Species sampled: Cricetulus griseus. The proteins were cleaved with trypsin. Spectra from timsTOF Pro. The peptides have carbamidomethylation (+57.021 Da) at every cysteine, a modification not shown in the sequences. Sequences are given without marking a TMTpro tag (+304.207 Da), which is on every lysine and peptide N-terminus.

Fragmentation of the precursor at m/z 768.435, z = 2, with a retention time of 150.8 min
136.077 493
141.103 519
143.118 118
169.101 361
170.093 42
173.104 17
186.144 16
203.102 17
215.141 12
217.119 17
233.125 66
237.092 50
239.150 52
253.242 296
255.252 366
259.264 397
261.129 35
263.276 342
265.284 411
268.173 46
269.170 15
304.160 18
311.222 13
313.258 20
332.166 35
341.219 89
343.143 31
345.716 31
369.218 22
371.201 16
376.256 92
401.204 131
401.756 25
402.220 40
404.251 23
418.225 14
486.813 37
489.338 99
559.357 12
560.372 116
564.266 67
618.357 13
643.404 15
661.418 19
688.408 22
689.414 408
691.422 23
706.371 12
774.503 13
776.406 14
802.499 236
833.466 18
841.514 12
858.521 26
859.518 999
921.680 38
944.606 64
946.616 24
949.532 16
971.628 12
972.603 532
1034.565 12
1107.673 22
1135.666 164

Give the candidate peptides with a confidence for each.
  AIAELGIYPAVD	very high

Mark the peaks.
* 136.077 = immonium Y
* 401.204 = y4
* 489.338 = b2
* 560.372 = b3
* 564.266 = y5
* 661.418 = a4
* 689.414 = b4
* 774.503 = a5
* 802.499 = b5
* 841.514 = b6-H2O
* 859.518 = b6
* 944.606 = a7
* 972.603 = b7
* 1107.673 = a8
* 1135.666 = b8

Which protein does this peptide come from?
ATP synthase subunit beta (I79_013474, G3HRN0), residues 393 to 404 (shared; other genes: 1).

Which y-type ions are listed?
y4 and y5.

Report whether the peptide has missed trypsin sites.
None.